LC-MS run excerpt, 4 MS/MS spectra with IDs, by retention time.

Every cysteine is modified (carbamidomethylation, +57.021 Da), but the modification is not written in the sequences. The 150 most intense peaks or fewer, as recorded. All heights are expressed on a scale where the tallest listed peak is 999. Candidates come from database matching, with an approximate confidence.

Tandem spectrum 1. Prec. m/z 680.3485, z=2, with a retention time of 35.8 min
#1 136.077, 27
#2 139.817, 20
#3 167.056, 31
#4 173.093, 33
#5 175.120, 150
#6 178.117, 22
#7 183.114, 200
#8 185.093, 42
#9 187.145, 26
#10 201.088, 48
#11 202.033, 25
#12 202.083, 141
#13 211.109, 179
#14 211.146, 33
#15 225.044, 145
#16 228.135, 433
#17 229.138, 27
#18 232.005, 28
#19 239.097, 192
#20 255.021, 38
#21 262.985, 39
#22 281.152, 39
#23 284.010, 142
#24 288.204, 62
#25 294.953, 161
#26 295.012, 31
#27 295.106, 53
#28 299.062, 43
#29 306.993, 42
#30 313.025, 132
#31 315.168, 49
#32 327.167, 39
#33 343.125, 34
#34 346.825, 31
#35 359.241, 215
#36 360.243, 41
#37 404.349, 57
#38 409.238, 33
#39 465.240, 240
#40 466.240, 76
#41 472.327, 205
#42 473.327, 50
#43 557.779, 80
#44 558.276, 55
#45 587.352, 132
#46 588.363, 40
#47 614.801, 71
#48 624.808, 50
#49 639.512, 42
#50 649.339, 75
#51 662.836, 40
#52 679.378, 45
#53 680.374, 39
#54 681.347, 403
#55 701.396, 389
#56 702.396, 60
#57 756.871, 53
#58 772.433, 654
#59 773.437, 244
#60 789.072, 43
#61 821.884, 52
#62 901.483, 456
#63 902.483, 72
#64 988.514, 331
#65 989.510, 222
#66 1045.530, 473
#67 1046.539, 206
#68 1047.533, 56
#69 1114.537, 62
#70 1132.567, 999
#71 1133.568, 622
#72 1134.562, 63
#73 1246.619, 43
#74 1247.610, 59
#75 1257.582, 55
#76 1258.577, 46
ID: LNSGSEANDLALR
Confidence in the match: 0.99
Chemical formula: C55H94N18O22; Protein match: 5-phosphohydroxy-L-lysine phospho-lyase (PHYKPL, Q8IUZ5); Measured neutral mass: 1358.682 Da
Peaks accounted for: 173.093 = internal EA-CO, 175.120 = y1, 201.088 = internal EA, 202.083 = internal NS, 211.109 = b2-NH3, 228.135 = b2, 229.138 = b2 iso1, 288.204 = y2, 315.168 = b3, 359.241 = y3, 360.243 = y3 iso1, 472.327 = y4, 473.327 = y4 iso1, 557.779 = y11-H2O++, 558.276 = y11-H2O++ iso1, 587.352 = y5, 614.801 = y12-H2O++, 701.396 = y6, 702.396 = y6 iso1, 772.433 = y7, 773.437 = y7 iso1, 901.483 = y8, 902.483 = y8 iso1, 988.514 = y9, 989.510 = y9 iso1, 1045.530 = y10, 1046.539 = y10 iso1, 1132.567 = y11, 1133.568 = y11 iso1, 1134.562 = y11 iso2, 1246.619 = y12

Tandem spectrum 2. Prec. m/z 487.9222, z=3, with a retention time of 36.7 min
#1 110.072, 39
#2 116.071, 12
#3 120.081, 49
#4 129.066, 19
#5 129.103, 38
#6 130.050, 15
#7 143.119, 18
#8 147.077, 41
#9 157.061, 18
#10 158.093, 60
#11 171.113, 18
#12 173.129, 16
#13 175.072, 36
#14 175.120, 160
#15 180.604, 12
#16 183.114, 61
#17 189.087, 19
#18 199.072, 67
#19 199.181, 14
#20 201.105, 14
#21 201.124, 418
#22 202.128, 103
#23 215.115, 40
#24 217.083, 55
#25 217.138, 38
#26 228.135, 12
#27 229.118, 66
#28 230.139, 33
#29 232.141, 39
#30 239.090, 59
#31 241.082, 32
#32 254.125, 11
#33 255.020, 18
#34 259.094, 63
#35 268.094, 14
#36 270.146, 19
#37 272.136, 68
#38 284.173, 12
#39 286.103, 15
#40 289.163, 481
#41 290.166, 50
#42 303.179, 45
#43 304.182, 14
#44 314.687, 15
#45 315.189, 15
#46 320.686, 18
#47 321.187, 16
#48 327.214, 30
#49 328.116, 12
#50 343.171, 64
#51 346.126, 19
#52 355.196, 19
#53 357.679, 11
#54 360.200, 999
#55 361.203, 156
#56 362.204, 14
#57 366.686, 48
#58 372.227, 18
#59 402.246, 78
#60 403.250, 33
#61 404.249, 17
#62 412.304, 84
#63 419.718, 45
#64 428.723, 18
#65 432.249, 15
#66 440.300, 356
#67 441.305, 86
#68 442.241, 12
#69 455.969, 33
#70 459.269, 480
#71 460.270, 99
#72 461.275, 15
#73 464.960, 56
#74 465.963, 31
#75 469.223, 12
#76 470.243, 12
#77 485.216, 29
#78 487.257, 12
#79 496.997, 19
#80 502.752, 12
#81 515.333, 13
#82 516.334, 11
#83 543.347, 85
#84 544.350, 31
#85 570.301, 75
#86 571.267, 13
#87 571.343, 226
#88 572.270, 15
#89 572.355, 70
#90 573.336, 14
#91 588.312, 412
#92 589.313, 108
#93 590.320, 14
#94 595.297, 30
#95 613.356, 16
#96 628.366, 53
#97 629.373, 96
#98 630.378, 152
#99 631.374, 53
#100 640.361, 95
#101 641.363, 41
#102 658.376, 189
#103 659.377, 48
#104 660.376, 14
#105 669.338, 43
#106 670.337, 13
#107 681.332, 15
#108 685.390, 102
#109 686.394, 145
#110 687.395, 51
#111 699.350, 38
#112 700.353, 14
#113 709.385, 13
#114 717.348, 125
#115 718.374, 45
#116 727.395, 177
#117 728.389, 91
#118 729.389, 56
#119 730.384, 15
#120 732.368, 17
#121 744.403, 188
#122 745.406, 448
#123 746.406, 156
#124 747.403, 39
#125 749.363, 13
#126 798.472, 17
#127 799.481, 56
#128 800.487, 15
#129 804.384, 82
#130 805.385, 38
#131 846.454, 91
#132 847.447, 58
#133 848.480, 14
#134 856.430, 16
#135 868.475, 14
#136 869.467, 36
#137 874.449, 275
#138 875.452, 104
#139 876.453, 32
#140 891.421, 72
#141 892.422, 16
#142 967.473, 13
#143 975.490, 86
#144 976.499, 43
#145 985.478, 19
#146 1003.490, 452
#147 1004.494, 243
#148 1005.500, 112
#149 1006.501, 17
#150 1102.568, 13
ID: RLGIMSSEEVAGGR
Confidence in the match: 0.99
Chemical formula: C59H104N20O21S; Protein match: Ameloblastin (AMBN, Q9NP70); Measured neutral mass: 1460.745 Da
Peaks accounted for: 129.066 = internal AG, 143.119 = internal LG-CO, 147.077 = internal SS-CO, 157.061 = internal SS-H2O, 158.093 = y1-NH3, 171.113 = internal LG, 175.072 = internal SS, 175.120 = y1, 180.604 = y4++, 189.087 = internal SE-CO, 199.072 = internal SE-H2O, 201.124 = internal EV-CO, 202.128 = internal EV-CO iso1, 215.115 = y2-NH3, 217.083 = internal SE, 228.135 = internal VAG, 229.118 = internal EV, 230.139 = y5++, 232.141 = y2, 241.082 = internal EE-H2O, 259.094 = internal EE, 272.136 = y3-NH3, 289.163 = y3, 290.166 = y3 iso1, 320.686 = b6-H2O++, 321.187 = b6-H2O++ iso1, 327.214 = b3, 328.116 = internal SEE-H2O, 343.171 = y4-NH3, 346.126 = internal SEE, 360.200 = y4, 361.203 = y4 iso1, 362.204 = y4 iso2, 412.304 = a4, 428.723 = b8-H2O++, 440.300 = b4, 441.305 = b4 iso1, 442.241 = y5-NH3, 459.269 = y5, 460.270 = y5 iso1, 461.275 = y5 iso2, 543.347 = a5, 544.350 = a5 iso1, 570.301 = y6-H2O, 571.343 = b5, 588.312 = y6, 589.313 = y6 iso1, 590.320 = y6 iso2, 630.378 = a6, 640.361 = b6-H2O, 641.363 = b6-H2O iso1, 658.376 = b6, 659.377 = b6 iso1, 660.376 = b6 iso2, 699.350 = y7-H2O, 700.353 = y7-H2O iso1, 727.395 = b7-H2O, 745.406 = b7, 746.406 = b7 iso1, 747.403 = b7 iso2, 804.384 = y8, 805.385 = y8 iso1, 846.454 = a8, 856.430 = b8-H2O, 874.449 = b8, 875.452 = b8 iso1, 876.453 = b8 iso2, 891.421 = y9, 892.422 = y9 iso1, 975.490 = a9, 976.499 = a9 iso1, 985.478 = b9-H2O, 1003.490 = b9, 1004.494 = b9 iso1, 1005.500 = b9 iso2, 1006.501 = b9 iso3, 1102.568 = b10

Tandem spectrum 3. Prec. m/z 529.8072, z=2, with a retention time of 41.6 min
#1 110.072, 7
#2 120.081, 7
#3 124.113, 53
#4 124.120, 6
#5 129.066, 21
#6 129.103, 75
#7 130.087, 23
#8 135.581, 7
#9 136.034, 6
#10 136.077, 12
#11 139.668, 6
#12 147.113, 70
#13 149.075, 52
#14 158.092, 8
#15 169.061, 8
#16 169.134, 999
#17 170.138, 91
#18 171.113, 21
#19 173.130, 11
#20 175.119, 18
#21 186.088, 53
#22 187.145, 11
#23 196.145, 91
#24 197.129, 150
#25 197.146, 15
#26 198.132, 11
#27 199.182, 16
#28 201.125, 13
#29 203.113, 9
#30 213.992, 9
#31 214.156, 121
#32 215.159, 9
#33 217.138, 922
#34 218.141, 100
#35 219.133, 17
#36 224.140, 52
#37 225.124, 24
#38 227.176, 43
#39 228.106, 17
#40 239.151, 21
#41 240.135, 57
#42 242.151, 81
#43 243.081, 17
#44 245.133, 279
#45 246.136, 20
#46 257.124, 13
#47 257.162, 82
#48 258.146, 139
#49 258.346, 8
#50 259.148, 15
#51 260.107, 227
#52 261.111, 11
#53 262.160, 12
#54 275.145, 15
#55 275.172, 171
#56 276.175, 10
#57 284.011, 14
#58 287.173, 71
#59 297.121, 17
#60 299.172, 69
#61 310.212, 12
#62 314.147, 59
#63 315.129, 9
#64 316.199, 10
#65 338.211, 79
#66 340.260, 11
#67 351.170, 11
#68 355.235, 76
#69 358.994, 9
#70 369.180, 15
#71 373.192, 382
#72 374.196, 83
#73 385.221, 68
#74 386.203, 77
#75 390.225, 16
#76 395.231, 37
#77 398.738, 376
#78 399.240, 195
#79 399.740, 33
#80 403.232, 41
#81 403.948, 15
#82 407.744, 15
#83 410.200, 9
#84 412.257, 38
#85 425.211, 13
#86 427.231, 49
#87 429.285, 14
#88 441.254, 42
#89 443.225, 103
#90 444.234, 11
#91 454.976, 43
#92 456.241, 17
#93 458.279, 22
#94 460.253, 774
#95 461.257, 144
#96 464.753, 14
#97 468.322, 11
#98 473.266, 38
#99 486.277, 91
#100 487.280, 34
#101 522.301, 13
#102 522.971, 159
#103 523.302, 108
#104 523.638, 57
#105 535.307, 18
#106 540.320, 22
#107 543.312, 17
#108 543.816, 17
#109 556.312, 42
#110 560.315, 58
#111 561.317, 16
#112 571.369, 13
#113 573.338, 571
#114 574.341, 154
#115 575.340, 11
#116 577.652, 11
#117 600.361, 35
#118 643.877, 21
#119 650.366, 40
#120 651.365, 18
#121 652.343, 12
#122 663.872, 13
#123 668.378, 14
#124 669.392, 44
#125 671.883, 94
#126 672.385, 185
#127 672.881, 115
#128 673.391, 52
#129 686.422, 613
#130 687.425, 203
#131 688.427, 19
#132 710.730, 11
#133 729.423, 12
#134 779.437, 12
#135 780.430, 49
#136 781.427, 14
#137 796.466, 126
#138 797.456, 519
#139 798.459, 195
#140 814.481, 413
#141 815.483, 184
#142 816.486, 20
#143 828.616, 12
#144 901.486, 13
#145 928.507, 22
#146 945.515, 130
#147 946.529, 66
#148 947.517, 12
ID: LMQLLGQQK
Confidence in the match: 0.99
Chemical formula: C46H83N13O13S; Protein match: 5-phosphohydroxy-L-lysine phospho-lyase (PHYKPL, Q8IUZ5); Measured neutral mass: 1057.600 Da
Peaks accounted for: 129.103 = y1-H2O, 130.087 = y1-NH3, 147.113 = y1, 158.092 = internal GQ-CO, 171.113 = internal LG, 186.088 = internal GQ, 199.182 = internal LL-CO, 214.156 = internal QL-CO, 215.159 = internal QL-CO iso1, 217.138 = a2, 218.141 = a2 iso1, 227.176 = internal LL, 242.151 = internal QL, 245.133 = b2, 246.136 = b2 iso1, 257.124 = internal QQ, 257.162 = y2-H2O, 258.146 = y2-NH3, 259.148 = y2-NH3 iso1, 260.107 = internal MQ, 261.111 = internal MQ iso1, 275.172 = y2, 276.175 = y2 iso1, 287.173 = y5++, 299.172 = internal LGQ, 314.147 = internal GQQ, 355.235 = internal QLL, 373.192 = b3, 374.196 = b3 iso1, 385.221 = y3-H2O, 386.203 = y3-NH3, 403.232 = y3, 407.744 = y7++, 412.257 = internal QLLG, 427.231 = internal LGQQ, 443.225 = y4-NH3, 458.279 = a4, 460.253 = y4, 461.257 = y4 iso1, 464.753 = y8-NH3++, 473.266 = y8++, 486.277 = b4, 487.280 = b4 iso1, 556.312 = y5-NH3, 573.338 = y5, 574.341 = y5 iso1, 575.340 = y5 iso2, 669.392 = y6-NH3, 686.422 = y6, 687.425 = y6 iso1, 688.427 = y6 iso2, 797.456 = y7-NH3, 798.459 = y7-NH3 iso1, 814.481 = y7, 815.483 = y7 iso1, 816.486 = y7 iso2, 945.515 = y8

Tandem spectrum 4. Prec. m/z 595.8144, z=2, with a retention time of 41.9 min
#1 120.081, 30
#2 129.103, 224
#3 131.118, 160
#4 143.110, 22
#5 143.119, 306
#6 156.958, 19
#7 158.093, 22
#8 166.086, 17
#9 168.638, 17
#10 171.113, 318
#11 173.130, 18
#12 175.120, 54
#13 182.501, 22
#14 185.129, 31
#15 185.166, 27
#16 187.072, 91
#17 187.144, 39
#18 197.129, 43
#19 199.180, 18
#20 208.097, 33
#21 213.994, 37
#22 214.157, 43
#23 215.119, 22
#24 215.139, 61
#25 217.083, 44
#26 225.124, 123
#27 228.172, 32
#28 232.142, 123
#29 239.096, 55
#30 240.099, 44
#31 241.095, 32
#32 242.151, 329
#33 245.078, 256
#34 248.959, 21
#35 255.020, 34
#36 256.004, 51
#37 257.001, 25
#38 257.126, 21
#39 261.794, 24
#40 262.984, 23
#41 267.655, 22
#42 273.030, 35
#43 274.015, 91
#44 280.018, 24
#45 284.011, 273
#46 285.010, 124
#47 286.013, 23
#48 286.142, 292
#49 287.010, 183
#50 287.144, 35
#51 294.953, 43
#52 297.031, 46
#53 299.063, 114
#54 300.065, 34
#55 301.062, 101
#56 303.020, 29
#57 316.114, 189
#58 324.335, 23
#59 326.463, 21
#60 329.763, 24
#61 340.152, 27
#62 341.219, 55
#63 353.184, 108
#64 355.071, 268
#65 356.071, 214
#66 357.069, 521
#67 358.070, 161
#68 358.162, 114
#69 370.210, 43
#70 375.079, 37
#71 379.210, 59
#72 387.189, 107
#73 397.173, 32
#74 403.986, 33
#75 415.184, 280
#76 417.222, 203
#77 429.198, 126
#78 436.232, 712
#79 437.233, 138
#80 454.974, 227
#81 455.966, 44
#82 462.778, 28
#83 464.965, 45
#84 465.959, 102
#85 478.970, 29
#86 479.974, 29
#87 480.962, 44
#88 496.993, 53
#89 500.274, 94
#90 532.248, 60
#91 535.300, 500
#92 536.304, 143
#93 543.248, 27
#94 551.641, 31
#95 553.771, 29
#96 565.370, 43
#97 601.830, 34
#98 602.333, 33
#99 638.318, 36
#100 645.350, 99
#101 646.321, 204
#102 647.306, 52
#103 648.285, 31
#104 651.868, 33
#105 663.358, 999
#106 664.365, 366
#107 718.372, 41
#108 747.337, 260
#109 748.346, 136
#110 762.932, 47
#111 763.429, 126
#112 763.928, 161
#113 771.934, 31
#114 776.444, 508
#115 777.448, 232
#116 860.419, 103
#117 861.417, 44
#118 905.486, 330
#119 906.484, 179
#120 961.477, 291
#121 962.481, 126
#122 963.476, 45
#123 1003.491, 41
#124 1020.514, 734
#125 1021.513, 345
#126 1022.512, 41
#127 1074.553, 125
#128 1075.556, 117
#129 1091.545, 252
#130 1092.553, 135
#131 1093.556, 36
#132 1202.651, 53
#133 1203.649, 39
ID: VADEIQVGFGR
Confidence in the match: 0.99
Chemical formula: C52H83N15O17; Protein match: 5-phosphohydroxy-L-lysine phospho-lyase (PHYKPL, Q8IUZ5); Measured neutral mass: 1189.614 Da
Peaks accounted for: 120.081 = immonium F, 143.119 = a2, 158.093 = y1-NH3, 171.113 = b2, 175.120 = y1, 187.072 = internal AD, 214.157 = internal IQ-CO, 217.083 = internal DE-CO, 232.142 = y2, 242.151 = internal IQ, 245.078 = internal DE, 286.142 = b3, 287.144 = b3 iso1, 316.114 = internal ADE, 340.152 = internal DEI-H2O, 341.219 = internal IQV, 358.162 = internal DEI, 379.210 = y3, 387.189 = a4, 397.173 = b4-H2O, 415.184 = b4, 429.198 = internal ADEI, 436.232 = y4, 437.233 = y4 iso1, 535.300 = y5, 536.304 = y5 iso1, 638.318 = b6-H2O, 663.358 = y6, 664.365 = y6 iso1, 776.444 = y7, 777.448 = y7 iso1, 905.486 = y8, 906.484 = y8 iso1, 1003.491 = y9-NH3, 1020.514 = y9, 1021.513 = y9 iso1, 1022.512 = y9 iso2, 1091.545 = y10, 1092.553 = y10 iso1, 1093.556 = y10 iso2

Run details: The sample was taken from Homo sapiens. Fragmentation = HCD.